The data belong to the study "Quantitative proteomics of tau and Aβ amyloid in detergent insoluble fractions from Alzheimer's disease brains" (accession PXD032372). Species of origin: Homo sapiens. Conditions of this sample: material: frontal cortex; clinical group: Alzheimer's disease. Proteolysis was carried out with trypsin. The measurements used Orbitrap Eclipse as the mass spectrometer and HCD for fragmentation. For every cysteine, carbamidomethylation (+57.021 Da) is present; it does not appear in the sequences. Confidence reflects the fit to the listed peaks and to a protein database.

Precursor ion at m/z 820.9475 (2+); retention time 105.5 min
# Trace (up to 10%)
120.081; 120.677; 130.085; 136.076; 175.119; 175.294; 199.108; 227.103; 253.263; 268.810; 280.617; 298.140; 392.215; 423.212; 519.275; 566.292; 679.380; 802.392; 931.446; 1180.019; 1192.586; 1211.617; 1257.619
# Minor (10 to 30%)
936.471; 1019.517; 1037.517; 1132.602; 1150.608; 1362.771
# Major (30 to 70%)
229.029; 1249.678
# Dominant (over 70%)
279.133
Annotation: y2 +PY (279.133), y3 +L (392.215), b8 (936.471), b9 +T (1037.517), b9(2+) (519.275), b10 +I (1150.608), b11 +V (1249.678), b12 +L (1362.771), b9-H2O (1019.517), b10-H2O (1132.602), imm. Y (136.076)
Sequence: TLEQVLHDTIVLPY (0.85)
Modified residues: none | Monoisotopic mass: 1639.8821 Da | Mass error: -1.0 ppm | Explained intensity: 64% | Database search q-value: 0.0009 | Source protein: A-kinase anchor protein 10, mitochondrial (AKAP10, O43572) | Position in protein: 125-138 | Protein's organism: Homo sapiens